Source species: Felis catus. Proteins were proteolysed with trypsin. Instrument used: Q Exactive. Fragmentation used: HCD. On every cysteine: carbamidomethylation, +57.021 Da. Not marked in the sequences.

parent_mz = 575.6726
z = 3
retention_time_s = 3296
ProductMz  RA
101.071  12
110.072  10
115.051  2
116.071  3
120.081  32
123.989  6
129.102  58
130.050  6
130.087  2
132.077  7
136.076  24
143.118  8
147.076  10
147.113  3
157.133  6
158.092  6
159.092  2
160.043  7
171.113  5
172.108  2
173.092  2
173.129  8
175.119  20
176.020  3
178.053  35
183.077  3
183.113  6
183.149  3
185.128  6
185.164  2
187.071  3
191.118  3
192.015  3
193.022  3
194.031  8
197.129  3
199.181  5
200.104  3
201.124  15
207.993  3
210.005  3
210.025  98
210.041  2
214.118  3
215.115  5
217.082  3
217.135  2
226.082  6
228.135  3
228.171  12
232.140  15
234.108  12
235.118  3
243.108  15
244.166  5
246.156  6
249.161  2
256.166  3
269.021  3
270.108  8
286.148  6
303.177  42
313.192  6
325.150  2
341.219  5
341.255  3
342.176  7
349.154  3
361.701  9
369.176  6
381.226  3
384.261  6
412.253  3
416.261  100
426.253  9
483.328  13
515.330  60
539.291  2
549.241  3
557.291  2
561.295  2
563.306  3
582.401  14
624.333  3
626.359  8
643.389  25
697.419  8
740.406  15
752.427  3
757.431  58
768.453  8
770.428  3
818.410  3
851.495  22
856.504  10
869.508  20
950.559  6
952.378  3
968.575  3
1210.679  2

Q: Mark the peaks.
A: y1 175.12, y2 232.14, y3 303.18, y4 416.26, y5 515.33, y6 643.39, y7 757.43, y8 856.50, b2 228.17, b3 341.26, b5 483.33, b6 582.40, b7 697.42, b9 869.51, b10 968.58, b12 1210.68, y1-NH3 158.09, y2-NH3 215.12, y3-NH3 286.15, y6-NH3 626.36, y7-NH3 740.41, y11-H2O(2+) 563.31, b9-H2O 851.50, b9-H2O(2+) 426.25, b10-H2O 950.56, int AV-CO 143.12, int LA-CO 157.13, int AV 171.11, int AT 173.09, int TV-CO 173.13, int TV-H2O 183.11, int LA 185.13, int DA 187.07, int TV 201.12, int VN 214.12, int QV 228.14, int NQ 243.11, int LAA 256.17, int QVL 341.22, int VNQ 342.18, int KLAA 384.26, int QVLA 412.25, imm(Q) 101.07

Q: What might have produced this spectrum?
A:
1. VKLAAVDATVNQVLAGR, probability 98%